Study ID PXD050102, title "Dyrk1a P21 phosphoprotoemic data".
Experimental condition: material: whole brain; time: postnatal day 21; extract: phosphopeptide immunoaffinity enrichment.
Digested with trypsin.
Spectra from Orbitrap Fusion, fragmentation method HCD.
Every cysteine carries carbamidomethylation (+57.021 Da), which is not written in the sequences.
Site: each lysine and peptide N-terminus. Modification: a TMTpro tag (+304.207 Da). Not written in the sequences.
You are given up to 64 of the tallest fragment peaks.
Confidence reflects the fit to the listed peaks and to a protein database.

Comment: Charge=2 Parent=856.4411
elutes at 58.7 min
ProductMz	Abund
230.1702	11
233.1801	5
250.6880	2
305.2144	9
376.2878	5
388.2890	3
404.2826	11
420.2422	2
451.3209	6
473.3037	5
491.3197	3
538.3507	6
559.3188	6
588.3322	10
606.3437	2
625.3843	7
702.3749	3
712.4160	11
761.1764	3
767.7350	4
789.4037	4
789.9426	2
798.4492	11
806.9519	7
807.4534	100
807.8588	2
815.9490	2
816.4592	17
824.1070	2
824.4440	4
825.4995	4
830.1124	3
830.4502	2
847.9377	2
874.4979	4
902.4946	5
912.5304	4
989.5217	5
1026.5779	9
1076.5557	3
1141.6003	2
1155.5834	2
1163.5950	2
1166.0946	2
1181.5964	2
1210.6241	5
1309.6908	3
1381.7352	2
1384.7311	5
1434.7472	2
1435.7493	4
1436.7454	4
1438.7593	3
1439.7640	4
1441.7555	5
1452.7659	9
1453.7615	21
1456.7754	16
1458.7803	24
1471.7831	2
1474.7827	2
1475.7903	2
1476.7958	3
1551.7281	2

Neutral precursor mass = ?
First m/z − 1.00728, then × 2: 1710.868 Da.

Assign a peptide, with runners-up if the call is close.
VS(ph)DNSLSSSK, 0.99

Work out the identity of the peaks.
807.4534,precursor-H3PO4++
404.2826,b1
712.4160,y4
588.3322,b3-H3PO4
1026.5779,y7
305.2144,whole tag
625.3843,y3
451.3209,y1
538.3507,y2
1210.6241,y9-H3PO4
902.4946,b6-H3PO4
989.5217,b7-H3PO4
376.2878,a1
473.3037,b2-H3PO4
912.5304,y6
825.4995,y5
789.4037,b5-H3PO4
702.3749,b4-H3PO4
1076.5557,b8-H3PO4
1163.5950,b9-H3PO4
1141.6003,y8

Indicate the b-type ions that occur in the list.
b1.